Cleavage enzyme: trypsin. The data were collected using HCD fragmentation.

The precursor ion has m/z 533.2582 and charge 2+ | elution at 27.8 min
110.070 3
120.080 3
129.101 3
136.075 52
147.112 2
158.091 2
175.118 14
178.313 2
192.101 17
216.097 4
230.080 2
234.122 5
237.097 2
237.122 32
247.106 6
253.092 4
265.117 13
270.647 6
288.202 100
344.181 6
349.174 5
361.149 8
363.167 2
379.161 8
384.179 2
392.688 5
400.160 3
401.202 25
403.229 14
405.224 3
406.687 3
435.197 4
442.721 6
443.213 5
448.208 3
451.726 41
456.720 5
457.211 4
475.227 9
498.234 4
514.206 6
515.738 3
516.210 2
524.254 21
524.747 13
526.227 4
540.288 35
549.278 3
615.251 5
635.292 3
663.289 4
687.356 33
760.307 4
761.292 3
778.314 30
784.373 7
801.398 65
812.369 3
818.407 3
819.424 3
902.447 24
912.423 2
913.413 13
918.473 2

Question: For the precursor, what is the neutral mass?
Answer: It is 1064.502 Da, since (m/z − 1.00728) × 2 gives that value.

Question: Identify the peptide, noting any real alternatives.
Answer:
1) YTNFHDIR (firm, 99%)

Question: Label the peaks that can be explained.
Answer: 175.118 = y1, 288.202 = y2, 403.229 = y3, 540.288 = y4, 270.647 = y4 2+, 687.356 = y5, 344.181 = y5 2+, 801.398 = y6, 401.202 = y6 2+, 902.447 = y7, 451.726 = y7 2+, 265.117 = b2, 379.161 = b3, 526.227 = b4, 663.289 = b5, 778.314 = b6, 158.091 = y1-NH3, 784.373 = y6-NH3, 392.688 = y6-NH3 2+, 442.721 = y7-H2O 2+, 443.213 = y7-NH3 2+, 247.106 = b2-H2O, 361.149 = b3-H2O, 760.307 = b6-H2O, 761.292 = b6-NH3, 237.122 = a2, 498.234 = a4, 635.292 = a5, 524.254 = precursor-H2O 2+, 524.747 = precursor-NH3 2+, 216.097 = internal-TN, 253.092 = internal-HD, 363.167 = internal-TNF, 400.160 = internal-FHD, 514.206 = internal-NFHD, 110.070 = imm(H), 120.080 = imm(F), 136.075 = imm(Y)